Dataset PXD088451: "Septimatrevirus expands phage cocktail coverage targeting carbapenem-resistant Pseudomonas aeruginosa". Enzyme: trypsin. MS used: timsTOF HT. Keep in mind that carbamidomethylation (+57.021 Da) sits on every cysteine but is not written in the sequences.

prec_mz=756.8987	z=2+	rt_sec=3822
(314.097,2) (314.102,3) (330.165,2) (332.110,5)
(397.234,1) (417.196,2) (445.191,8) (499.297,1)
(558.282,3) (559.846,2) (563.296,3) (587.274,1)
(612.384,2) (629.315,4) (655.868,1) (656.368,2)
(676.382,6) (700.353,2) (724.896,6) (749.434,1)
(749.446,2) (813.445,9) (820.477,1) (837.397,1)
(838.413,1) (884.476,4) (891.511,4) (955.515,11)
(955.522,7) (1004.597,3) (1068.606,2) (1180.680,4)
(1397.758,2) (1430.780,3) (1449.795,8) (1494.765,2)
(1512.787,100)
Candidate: DSELIAAHLQM(+15.99)LR [99%]
Formula: C64H109N19O21S
Monoisotopic mass: 1511.7766 Da
Bonds covered: 9 of 12
Protein match: Phage protein (A0A6M4B773)
Neutral mass: 1511.783 Da
Residues the ladder does not order: Q10-R13
Assigned peaks: 314.10 -> b3-H2O; 330.17 -> internal-SEL; 332.11 -> b3; 417.20 -> a4; 445.19 -> b4; 499.30 -> y4-CH4SO; 558.28 -> b5; 563.30 -> y4; 612.38 -> y5-CH4SO; 629.32 -> b6; 655.87 -> y11 2+; 656.37 -> y11 2+ isotope; 676.38 -> y5; 700.35 -> b7; 724.90 -> precursor-CH4SO 2+; 749.45 -> y6-CH4SO; 813.45 -> y6; 820.48 -> y7-CH4SO; 884.48 -> y7; 891.51 -> y8-CH4SO; 955.52 -> y8; 1004.60 -> y9-CH4SO; 1068.61 -> y9; 1397.76 -> y12; 1512.79 -> precursor